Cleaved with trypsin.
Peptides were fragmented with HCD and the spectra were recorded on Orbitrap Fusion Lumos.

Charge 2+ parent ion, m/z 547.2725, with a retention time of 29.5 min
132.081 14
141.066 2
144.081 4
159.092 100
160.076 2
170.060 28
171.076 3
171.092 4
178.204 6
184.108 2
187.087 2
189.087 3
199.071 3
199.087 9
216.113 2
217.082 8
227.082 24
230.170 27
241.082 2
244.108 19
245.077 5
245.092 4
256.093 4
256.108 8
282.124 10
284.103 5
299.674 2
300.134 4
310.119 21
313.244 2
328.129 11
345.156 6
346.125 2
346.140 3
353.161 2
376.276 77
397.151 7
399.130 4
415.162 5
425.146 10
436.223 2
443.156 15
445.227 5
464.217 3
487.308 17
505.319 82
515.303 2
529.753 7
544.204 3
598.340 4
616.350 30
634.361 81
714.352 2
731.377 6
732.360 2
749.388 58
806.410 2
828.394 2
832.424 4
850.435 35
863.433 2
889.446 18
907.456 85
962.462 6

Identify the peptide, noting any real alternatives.
* WGTDEEK[TMT6plex], 99%

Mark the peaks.
- W immonium, 159.092
- int. TD-CO, 189.087
- int. TD-H2O, 199.071
- a2, 216.113
- int. TD, 217.082
- cleaved tag, 230.170
- b2, 244.108
- int. DE, 245.077
- b3, 345.156
- int. TDE, 346.125
- y1, 376.276
- y6-H2O(2+), 445.227
- y2-H2O, 487.308
- y2, 505.319
- y3-H2O, 616.350
- y3, 634.361
- y4-H2O, 731.377
- y4-NH3, 732.360
- y4, 749.388
- y5-H2O, 832.424
- y5, 850.435
- y6-H2O, 889.446
- y6, 907.456

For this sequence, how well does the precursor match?
The calculated m/z equals 547.2718; accordingly, the error equals +1.3 ppm.

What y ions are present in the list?
y1, y2, y3, y4, y5 and y6.